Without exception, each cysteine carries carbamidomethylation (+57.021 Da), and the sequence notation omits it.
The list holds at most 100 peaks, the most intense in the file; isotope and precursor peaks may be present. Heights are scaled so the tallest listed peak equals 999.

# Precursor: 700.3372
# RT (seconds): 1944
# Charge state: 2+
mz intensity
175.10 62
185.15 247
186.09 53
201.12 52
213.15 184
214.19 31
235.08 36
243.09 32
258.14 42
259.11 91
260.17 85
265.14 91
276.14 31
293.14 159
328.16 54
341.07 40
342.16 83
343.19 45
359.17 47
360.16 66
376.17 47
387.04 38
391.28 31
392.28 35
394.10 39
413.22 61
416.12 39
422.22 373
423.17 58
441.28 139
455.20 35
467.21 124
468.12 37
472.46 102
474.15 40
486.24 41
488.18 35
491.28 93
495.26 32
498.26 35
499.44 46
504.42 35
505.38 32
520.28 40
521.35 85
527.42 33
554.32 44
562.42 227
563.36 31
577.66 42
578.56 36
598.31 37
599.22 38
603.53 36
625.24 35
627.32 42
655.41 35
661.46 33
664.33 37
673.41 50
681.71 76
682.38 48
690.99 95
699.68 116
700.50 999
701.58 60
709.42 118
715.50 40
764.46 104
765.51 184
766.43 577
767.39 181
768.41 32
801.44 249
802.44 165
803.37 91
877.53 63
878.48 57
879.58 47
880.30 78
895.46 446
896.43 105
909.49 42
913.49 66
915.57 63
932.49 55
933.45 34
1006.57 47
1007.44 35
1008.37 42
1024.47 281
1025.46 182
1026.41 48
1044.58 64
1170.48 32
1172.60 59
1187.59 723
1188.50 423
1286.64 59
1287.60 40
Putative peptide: IVYEEGFAMANR
Conf.: 0.99
Mods: none
Error: -0.2 ppm
Share of listed intensity explained: 43%
Cleavages seen: 10 of 11
Measured neutral mass: 1398.660 Da
Order not fixed by the main ion series: A10-N11
Peak assignments: 1187.59 (y10), 766.43 (y7), 895.46 (y8), 1188.50 (y10 M+1), 1024.47 (y9), 185.15 (a2), 562.42 (y5), 213.15 (b2), 1025.46 (y9 M+1), 767.39 (y7 M+1), 709.42 (y6), 896.43 (y8 M+1), 491.28 (y4), 342.16 (y3-H2O), 360.16 (y3), 877.53 (y8-H2O), 175.10 (y1), 1286.64 (y11), 673.41 (b6-H2O), 1006.57 (y9-H2O), 909.49 (b8), 1287.60 (y11 M+1), 1170.48 (y10-NH3), 563.36 (y5 M+1)

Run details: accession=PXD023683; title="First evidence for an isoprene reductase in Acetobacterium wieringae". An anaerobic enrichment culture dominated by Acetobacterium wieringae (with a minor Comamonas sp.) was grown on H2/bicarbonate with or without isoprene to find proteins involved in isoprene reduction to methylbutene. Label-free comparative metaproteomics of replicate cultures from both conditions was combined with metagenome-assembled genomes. Recorded for this sample: organism: enrichment culture (Acetobacterium wieringae and Comamonas sp.); material: cells; medium: H2/bicarbonate minimal medium; treatment: isoprene; time: 10 days. The enzyme used for digestion was trypsin. The fragmentation method was HCD, and the measurements were made on Orbitrap Fusion Lumos. Expect fragment mass errors of up to 0.5 m/z.